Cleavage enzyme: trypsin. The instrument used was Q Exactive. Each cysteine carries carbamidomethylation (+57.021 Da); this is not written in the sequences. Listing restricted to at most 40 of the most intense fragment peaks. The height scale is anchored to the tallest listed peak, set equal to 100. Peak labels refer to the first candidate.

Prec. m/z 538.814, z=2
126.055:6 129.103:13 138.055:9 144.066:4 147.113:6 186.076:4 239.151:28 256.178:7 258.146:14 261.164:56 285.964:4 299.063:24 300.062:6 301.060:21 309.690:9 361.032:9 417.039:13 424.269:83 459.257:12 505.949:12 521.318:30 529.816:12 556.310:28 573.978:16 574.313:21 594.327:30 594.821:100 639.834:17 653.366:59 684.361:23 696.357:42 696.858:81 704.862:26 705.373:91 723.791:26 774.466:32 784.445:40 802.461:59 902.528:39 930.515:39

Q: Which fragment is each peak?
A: 147.113 is y1 +K, 459.257 is y4 +PSQ, 556.310 is y5 +P, 653.366 is y6 +P, 256.178 is b2 +VR, 424.269 is b4 +PA, 521.318 is b5 +P, 261.164 is b5(2+), 309.690 is b6(2+) +P, 802.461 is b8 +PS, 930.515 is b9 +Q, 129.103 is y1-H2O, 258.146 is y2-NH3, 239.151 is b2-NH3, 784.445 is b8-H2O, 774.466 is a8, 902.528 is a9, 529.816 is prec-H2O(2+)

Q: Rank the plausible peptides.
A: VRPAPPPSQK
Est. probability: 99%
Could also be: n/a

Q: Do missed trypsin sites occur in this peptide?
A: Count: 0.

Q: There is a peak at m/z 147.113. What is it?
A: The ion y1 accounts for m/z 147.113: the last residue (K), charge 1+.

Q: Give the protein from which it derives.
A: Target of Nesh-SH3 (ABI3BP, Q7Z7G0), residues 96 to 105.

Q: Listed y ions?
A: y1, y4, y5 and y6.